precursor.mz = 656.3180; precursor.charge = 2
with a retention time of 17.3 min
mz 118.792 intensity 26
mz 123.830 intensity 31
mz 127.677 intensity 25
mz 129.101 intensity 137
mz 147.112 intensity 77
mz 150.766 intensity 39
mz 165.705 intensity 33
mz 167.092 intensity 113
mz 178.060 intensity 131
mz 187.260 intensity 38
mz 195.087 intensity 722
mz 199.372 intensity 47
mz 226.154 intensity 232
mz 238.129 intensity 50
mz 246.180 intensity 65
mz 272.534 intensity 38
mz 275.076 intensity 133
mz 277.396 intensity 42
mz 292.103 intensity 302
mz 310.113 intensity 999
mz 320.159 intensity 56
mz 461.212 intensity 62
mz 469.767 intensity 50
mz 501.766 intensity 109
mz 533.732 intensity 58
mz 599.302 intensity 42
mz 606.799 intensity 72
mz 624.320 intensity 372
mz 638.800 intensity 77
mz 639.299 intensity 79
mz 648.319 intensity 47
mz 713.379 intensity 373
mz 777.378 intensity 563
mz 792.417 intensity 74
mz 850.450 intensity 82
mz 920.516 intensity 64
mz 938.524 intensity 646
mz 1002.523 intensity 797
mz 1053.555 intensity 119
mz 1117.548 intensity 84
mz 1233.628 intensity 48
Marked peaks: {"147.112": "y1", "246.180": "y2", "777.378": "y7", "1002.523": "y9", "501.766": "y9++", "1117.548": "y10", "195.087": "b2", "310.113": "b3", "533.732": "b10++", "129.101": "y1-H2O", "713.379": "y7-CH4SO", "938.524": "y9-CH4SO", "469.767": "y9-CH4SO++", "1053.555": "y10-CH4SO", "292.103": "b3-H2O", "167.092": "a2", "624.320": "precursor-CH4SO++", "226.154": "internal PK"}
Sequences that fit:
- GHDPKPEGTM(ox)VK (good, 90%)
PTMs: oxidation on M10 | Formula: C55H90N16O19S | Monoisotopic mass: 1310.6289 Da | Precursor mass error: -5.7 ppm | Matched intensity: 81% | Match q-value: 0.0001 | Source protein: Multi-ubiquitin domain-containing protein (Fjoh_3057, A5FFE8) | Protein positions: 208-219 | Neutral mass: 1310.621 Da | Residues the ladder does not order: G1-H2, P4-K5, P6-M10

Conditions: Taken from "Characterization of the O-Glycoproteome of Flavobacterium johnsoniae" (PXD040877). The sample was prepared from Flavobacterium johnsoniae UW101. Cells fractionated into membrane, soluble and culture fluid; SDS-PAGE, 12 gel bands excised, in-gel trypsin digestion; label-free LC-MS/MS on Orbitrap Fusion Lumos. Peptides were produced with trypsin as the protease. The instrument was Orbitrap Fusion Lumos.